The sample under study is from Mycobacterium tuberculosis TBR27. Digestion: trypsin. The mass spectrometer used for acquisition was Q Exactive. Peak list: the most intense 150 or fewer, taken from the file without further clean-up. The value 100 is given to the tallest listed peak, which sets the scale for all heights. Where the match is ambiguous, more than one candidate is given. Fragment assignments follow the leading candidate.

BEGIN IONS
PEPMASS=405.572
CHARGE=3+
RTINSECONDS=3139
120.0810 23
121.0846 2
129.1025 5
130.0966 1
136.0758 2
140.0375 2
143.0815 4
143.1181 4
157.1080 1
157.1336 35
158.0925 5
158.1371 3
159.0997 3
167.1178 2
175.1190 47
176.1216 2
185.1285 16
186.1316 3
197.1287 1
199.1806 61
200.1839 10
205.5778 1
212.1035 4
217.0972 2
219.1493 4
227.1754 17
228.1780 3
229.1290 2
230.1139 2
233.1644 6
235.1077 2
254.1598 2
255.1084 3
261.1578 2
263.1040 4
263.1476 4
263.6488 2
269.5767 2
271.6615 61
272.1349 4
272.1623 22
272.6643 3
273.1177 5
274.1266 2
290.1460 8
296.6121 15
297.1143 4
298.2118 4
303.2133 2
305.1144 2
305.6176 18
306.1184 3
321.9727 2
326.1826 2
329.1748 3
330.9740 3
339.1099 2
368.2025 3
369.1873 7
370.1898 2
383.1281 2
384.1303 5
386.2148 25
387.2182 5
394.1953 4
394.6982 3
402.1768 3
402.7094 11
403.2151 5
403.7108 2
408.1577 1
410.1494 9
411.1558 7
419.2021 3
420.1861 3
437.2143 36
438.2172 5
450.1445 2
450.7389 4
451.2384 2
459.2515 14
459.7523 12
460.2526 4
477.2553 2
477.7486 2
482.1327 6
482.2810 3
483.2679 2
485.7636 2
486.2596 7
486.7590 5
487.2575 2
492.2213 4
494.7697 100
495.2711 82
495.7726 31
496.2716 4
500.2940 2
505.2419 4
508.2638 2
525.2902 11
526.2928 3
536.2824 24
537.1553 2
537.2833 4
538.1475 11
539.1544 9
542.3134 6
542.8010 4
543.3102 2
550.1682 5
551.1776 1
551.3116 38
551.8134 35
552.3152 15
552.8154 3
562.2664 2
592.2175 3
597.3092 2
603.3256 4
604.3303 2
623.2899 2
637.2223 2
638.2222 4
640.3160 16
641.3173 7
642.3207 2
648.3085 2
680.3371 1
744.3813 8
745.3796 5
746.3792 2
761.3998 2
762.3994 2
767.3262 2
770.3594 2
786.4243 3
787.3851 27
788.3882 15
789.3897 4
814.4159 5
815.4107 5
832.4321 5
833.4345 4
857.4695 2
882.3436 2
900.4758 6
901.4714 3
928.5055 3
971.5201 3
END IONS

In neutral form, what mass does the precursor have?
1213.694 Da. Working: subtract the proton mass 1.00728 from the m/z, then multiply by 3.

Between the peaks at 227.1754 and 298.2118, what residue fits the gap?
The observed gap, 71.0364, agrees with the residue mass of alanine (A), 71.0371.

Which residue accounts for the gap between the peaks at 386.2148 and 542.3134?
The spacing of 156.0986 matches arginine (R), whose residue mass is 156.1011.

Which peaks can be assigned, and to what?
* 175.1190 = y1 +R
* 386.2148 = y3 +PN
* 542.3134 = y4 +R
* 271.6615 = y4^2
* 329.1748 = y5^2 +D
* 402.7094 = y6^2 +F
* 459.2515 = y7^2 +L
* 494.7697 = y8^2 +A
* 551.3116 = y9^2 +L
* 227.1754 = b2 +LL
* 298.2118 = b3 +A
* 157.1080 = y1-18
* 158.0925 = y1-17
* 272.1349 = y2-17
* 368.2025 = y3-18
* 369.1873 = y3-17
* 525.2902 = y4-17
* 263.1476 = y4-17^2
* 640.3160 = y5-17
* 787.3851 = y6-17
* 394.1953 = y6-17^2
* 900.4758 = y7-17
* 450.7389 = y7-17^2
* 485.7636 = y8-18^2
* 486.2596 = y8-17^2
* 542.8010 = y9-17^2
* 199.1806 = a2
* 157.1336 = int LA-28
* 185.1285 = int LA
* 212.1035 = int PN
* 233.1644 = int LF-28
* 235.1077 = int FD-28
* 254.1598 = int RP
* 261.1578 = int LF
* 263.1040 = int FD
* 419.2021 = int FDR
* 120.0810 = immonium F
* 121.0846 = immonium F M+1
* 158.1371 = int LA-28 M+1
* 176.1216 = y1 M+1
* 186.1316 = int LA M+1
* 200.1839 = a2 M+1
* 228.1780 = b2 M+1
* 263.6488 = y4-17^2 M+1
* 272.1623 = y4^2 M+1
* 272.6643 = y4^2 M+2
* 370.1898 = y3-17 M+1
* 387.2182 = y3 M+1
* 394.6982 = y6-17^2 M+1
* 403.2151 = y6^2 M+1
* 403.7108 = y6^2 M+2
* 451.2384 = y7-17^2 M+1
* 459.7523 = y7^2 M+1
* 460.2526 = y7^2 M+2
* 486.7590 = y8-17^2 M+1
* 487.2575 = y8-17^2 M+2
* 495.2711 = y8^2 M+1
* 495.7726 = y8^2 M+2
* 496.2716 = y8^2 M+3
* 526.2928 = y4-17 M+1
* 543.3102 = y9-17^2 M+1
* 551.8134 = y9^2 M+1
* 552.3152 = y9^2 M+2
* 552.8154 = y9^2 M+3
* 641.3173 = y5-17 M+1
* 642.3207 = y5-17 M+2
* 788.3882 = y6-17 M+1
* 789.3897 = y6-17 M+2
* 901.4714 = y7-17 M+1

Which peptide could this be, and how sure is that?
LLALFDRPNR
Estimated probability: 0.99
Other candidates: nothing close

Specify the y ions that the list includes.
y1, y3, y4, y5, y6, y7, y8 and y9.